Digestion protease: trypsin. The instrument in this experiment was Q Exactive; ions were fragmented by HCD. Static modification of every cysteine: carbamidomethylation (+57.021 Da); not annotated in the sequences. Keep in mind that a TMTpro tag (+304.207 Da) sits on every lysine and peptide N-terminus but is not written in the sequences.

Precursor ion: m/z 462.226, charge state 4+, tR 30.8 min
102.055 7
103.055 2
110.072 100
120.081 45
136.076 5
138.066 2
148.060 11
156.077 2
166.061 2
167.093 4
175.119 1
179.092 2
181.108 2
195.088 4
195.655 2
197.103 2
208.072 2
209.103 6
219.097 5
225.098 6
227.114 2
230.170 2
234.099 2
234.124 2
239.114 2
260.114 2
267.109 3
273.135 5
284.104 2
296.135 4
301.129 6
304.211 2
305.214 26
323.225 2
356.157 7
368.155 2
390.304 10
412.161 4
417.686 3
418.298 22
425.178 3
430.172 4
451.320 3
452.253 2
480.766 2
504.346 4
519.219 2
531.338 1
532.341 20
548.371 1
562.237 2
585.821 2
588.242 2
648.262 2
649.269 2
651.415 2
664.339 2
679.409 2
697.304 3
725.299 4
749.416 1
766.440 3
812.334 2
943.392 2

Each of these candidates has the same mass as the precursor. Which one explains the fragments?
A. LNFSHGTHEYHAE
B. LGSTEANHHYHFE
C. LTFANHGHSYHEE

A, which is LNFSHGTHEYHAE.

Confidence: 99%
Annotated peaks: y1 148.06, y2 219.10, y3 356.16, y4 519.22, y4^2 260.11, y5 648.26, y8 943.39, b1 418.30, b2 532.34, b3 679.41, b4 766.44, b5^2 452.25, b6^2 480.77, b9^2 664.34, b4-NH3 749.42, a1 390.30, a2 504.35, a3 651.42, HG-CO internal 167.09, HA-CO internal 181.11, HG internal 195.09, SH-CO internal 197.10, HA internal 209.10, SH internal 225.10, TH internal 239.11, HE internal 267.11, YH-CO internal 273.14, HGT internal 296.14, YH internal 301.13, THE internal 368.16, HEY-H2O internal 412.16, GTHE internal 425.18, HEY internal 430.17, imm(E) 102.06, imm(H) 110.07, imm(F) 120.08, imm(Y) 136.08, intact tag 305.21